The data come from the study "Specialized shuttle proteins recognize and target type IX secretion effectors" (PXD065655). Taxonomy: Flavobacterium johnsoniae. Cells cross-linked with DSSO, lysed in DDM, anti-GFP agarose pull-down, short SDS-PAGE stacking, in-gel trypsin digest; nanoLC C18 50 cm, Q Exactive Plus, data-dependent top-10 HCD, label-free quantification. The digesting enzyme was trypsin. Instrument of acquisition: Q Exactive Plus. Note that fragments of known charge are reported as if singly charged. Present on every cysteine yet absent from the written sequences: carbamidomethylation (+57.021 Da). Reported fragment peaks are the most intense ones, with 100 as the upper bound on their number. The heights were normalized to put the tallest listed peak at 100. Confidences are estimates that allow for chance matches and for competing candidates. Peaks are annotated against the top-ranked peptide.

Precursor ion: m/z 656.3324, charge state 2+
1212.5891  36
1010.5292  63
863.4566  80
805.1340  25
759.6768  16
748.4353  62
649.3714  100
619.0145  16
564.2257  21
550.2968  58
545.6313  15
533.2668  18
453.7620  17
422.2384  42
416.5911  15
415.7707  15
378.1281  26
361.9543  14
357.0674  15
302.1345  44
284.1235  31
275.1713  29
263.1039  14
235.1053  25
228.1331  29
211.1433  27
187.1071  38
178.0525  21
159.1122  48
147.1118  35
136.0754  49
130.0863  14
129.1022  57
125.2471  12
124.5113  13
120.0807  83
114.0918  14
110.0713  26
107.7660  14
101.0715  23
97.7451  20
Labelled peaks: 147.1118 (y_1 +K) | 275.1713 (y_2 +Q) | 422.2384 (y_3 +F) | 550.2968 (y_4 +Q) | 649.3714 (y_5 +V) | 748.4353 (y_6 +V) | 863.4566 (y_7 +D) | 1010.5292 (y_8 +F) | 1212.5891 (y_10 +SD) | 187.1071 (b_2 +VS) | 302.1345 (b_3 +D) | 564.2257 (b_5 +FD) | 129.1022 (y_1-H2O) | 130.0863 (y_1-NH3) | 533.2668 (y_4-NH3) | 284.1235 (b_3-H2O) | 159.1122 (a_2) | 228.1331 (int. VQ) | 235.1053 (int. DF-CO) | 263.1039 (int. DF) | 378.1281 (int. DFD) | 101.0715 (imm Q) | 120.0807 (imm F)
Proposed sequence: VSDFDVVQFQK - confident, 99%
Modified residues: none
Elemental formula: C60H90N14O19
Theoretical neutral mass: 1310.6507 Da
Mass error: -0.3 ppm
Matched intensity: 74%
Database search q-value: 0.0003
Protein match: Aminopeptidase N (Fjoh_2928, A5FFR3)
Taxon: Flavobacterium johnsoniae